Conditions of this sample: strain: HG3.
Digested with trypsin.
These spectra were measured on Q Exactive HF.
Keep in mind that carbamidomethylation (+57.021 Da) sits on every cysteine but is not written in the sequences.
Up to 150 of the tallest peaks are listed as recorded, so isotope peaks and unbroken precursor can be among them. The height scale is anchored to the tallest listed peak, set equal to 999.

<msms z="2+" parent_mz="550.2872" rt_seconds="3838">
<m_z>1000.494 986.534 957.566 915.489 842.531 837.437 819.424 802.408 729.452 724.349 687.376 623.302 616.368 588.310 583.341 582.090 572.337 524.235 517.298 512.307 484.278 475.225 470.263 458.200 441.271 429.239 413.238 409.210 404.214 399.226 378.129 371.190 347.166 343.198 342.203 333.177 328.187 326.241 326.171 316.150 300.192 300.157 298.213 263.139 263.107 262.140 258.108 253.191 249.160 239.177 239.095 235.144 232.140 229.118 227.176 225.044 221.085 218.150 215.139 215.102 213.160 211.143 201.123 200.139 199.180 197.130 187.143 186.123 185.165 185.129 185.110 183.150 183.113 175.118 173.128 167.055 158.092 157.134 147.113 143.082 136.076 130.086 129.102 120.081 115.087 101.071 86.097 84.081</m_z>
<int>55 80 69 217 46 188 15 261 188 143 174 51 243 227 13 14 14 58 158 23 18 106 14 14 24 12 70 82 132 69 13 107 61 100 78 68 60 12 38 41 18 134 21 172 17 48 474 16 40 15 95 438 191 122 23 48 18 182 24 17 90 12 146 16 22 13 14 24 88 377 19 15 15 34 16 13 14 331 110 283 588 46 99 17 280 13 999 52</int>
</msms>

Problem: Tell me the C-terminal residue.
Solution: It is lysine (K).

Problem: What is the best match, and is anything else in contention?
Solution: {"VYLTVDFDK": 0.99}

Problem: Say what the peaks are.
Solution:
y1: 147.113
y2: 262.140
y3: 409.210
y4: 524.235
y5: 623.302
y6: 724.349
y7: 837.437
y8: 1000.494
b2: 263.139
y1-H2O: 129.102
y1-NH3: 130.086
y7-H2O: 819.424
a2: 235.144
int. TVD: 316.150
int. DFD: 378.129
immonium K-NH3: 84.081
immonium L/I: 86.097
immonium F: 120.081
immonium Y: 136.076
Apparently also in the isolation window: AADLLVIADAK/2 at m/z 550.32, with b2 143.082, y2 218.150, b3 258.108, y3 333.177, b4 371.190, y4 404.214, b5 484.278, y5 517.298, b6 583.341, y6 616.368, y7 729.452, y8 842.531, y9 957.566